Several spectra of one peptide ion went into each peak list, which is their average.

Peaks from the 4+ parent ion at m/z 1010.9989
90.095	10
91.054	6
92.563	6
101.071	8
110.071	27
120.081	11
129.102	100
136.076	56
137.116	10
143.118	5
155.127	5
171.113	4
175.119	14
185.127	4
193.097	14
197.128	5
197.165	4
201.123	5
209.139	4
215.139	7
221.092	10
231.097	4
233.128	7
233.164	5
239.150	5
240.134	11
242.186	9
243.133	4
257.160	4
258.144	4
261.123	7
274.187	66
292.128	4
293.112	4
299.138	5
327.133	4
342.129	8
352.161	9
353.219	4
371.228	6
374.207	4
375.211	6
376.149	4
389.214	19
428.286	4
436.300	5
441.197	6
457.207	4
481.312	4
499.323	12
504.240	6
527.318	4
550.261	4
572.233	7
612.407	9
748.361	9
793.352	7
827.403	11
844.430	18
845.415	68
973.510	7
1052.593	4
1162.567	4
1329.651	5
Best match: LKKEIPDEVHVDPYLCTYYYEINNQKPPFN[Deamidated]DVR
Confidence: 90%
Mods: deamidation on N30
Molecular formula: C185H274N44O56S
Theoretical neutral mass: 4039.9666 Da
Bond coverage: 12 of 32
Protein: Periplasmic oligopeptide-binding protein OppA (oppA, P23843)
Residues the ladder does not order: L1-K2, K3-E4, P6-V9, H10-I22, N23-Q25, P28-F29
Peak assignments: 101.071 immonium Q | 110.071 immonium H | 120.081 immonium F | 136.076 immonium Y | 175.119 y1 | 215.139 internal-EI-CO | 233.128 internal-PY-CO | 240.134 internal-KE-H2O | 242.186 b2 | 243.133 internal-EI | 257.160 y2-NH3 | 258.144 internal-KE | 261.123 internal-PY | 274.187 y2 | 293.112 internal-YE | 299.138 internal-YY-CO | 327.133 internal-YY | 342.129 internal-PDE | 352.161 internal-HVD | 353.219 internal-KEI-H2O | 371.228 internal-KEI | 374.207 internal-PYL | 376.149 internal-DPY | 389.214 y3 | 441.197 internal-PDEV | 457.207 internal-PPFN[Deamidated] | 481.312 b4-H2O | 499.323 b4 | 504.240 y4 | 572.233 internal-PPFN[Deamidated]D | 612.407 b5 | 748.361 y6 | 827.403 y7-H2O | 845.415 y7 | 973.510 y8 | 1052.593 b9 | 1329.651 y11

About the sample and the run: The sample analysed here came from Escherichia coli. Fragment ions were generated by HCD.